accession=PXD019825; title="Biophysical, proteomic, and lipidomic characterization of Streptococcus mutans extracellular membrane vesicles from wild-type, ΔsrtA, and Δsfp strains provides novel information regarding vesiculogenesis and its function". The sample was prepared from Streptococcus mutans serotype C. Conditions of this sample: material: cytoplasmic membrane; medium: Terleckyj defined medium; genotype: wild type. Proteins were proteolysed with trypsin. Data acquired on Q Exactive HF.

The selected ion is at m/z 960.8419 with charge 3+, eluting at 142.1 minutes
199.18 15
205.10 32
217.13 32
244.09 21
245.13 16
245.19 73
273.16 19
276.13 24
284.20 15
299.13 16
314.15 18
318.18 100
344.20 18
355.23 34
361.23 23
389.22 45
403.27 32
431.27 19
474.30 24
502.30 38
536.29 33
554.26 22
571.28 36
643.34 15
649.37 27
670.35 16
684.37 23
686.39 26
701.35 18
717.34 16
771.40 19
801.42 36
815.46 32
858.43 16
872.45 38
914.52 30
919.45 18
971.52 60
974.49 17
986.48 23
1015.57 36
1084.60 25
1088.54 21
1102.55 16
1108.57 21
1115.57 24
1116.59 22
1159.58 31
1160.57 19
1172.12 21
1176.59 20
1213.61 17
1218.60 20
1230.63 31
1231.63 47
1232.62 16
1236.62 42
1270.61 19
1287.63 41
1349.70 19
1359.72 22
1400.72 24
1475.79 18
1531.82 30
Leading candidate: FGLIAFGSSLDQIGPFSQTVKENAQLL (prob. 0.90)
PTMs: none
Chemical formula: C132H206N32O40
Calculated monoisotopic mass: 2879.5069 Da
Backbone bonds with an ion: 12 of 26
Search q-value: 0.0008
From protein: Glutamyl-tRNA(Gln) amidotransferase subunit A (gatA, Q8DSG5)
Position in protein: 199-225
Protein's organism: Streptococcus mutans
Peptide ends: one end was not made by the enzyme
Residues the ladder does not order: F1-G2, G7-D11, G14-Q18, K21-Q25
Labelled peaks: 245.19 -> y2; 815.46 -> y7; 914.52 -> y8; 1015.57 -> y9; 1531.82 -> y14; 1116.59 -> y21++; 205.10 -> b2; 318.18 -> b3; 431.27 -> b4; 502.30 -> b5; 649.37 -> b6; 1108.57 -> b11; 1236.62 -> b12; 1349.70 -> b13; 355.23 -> y3-H2O; 670.35 -> y6-NH3; 1359.72 -> y12-H2O; 1218.60 -> b12-H2O; 403.27 -> a4; 474.30 -> a5; 276.13 -> int AFG; 284.20 -> int GLI; 314.15 -> int NAQ; 389.22 -> int IAFG